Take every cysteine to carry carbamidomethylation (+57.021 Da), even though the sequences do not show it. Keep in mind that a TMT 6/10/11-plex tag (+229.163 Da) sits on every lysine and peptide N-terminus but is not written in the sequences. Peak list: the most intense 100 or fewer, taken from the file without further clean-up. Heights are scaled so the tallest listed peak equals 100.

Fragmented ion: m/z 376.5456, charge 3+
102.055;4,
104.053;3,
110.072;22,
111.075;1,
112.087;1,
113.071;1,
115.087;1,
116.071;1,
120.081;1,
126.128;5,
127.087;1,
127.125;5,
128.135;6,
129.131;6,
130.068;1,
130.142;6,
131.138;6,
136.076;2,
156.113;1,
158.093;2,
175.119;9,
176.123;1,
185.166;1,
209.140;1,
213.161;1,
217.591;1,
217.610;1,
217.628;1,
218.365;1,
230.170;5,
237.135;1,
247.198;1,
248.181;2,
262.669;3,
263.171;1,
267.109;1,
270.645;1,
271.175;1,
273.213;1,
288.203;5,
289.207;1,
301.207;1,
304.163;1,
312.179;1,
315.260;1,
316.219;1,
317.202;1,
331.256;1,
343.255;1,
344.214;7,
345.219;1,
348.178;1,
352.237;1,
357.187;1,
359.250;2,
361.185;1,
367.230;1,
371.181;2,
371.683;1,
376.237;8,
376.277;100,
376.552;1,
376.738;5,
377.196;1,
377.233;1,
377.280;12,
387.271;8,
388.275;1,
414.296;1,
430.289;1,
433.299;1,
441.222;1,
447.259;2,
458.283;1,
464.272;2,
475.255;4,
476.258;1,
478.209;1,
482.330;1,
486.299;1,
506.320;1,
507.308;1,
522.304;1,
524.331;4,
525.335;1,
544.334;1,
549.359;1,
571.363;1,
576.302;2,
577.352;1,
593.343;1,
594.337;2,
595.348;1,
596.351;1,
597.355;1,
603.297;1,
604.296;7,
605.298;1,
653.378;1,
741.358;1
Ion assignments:
mz,ion
102.055,E immonium
104.053,M immonium
110.072,H immonium
111.075,H immonium iso1
112.087,R-NH3 immonium
126.128,reporter
127.125,reporter
128.135,reporter
129.131,reporter
130.142,reporter
131.138,reporter
158.093,y1-NH3
175.119,y1
176.123,y1 iso1
185.166,int(VL-CO)
209.140,int(HV-CO)
213.161,int(VL)
230.170,cleaved tag
237.135,int(HV)
262.669,y4^2
263.171,y4^2 iso1
267.109,int(EH)
271.175,y2-NH3
288.203,y2
289.207,y2 iso1
316.219,a1
344.214,b1
345.219,b1 iso1
371.181,b4^2
371.683,b4^2 iso1
387.271,y3
388.275,y3 iso1
447.259,a2
475.255,b2
476.258,b2 iso1
506.320,y4-H2O
507.308,y4-NH3
524.331,y4
525.335,y4 iso1
576.302,a3
604.296,b3
605.298,b3 iso1
653.378,y5
741.358,b4
Best hit: NMEHVLR - 0.99
Elemental formula: C45[13C]4H83N14[15N]O13S; Calculated monoisotopic mass: 1126.6120 Da; Precursor mass error: +2.6 ppm; Cleavages seen: 6 of 6; Order taken from the database: none

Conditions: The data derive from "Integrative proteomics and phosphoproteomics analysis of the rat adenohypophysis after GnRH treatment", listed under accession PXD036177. Species: Rattus norvegicus. Sample conditions: material: adenohypophysis; multiplexed conditions: negative control and GnRH (gonadorelin) treated. Digest: trypsin. Acquisition: HCD on Q Exactive HF.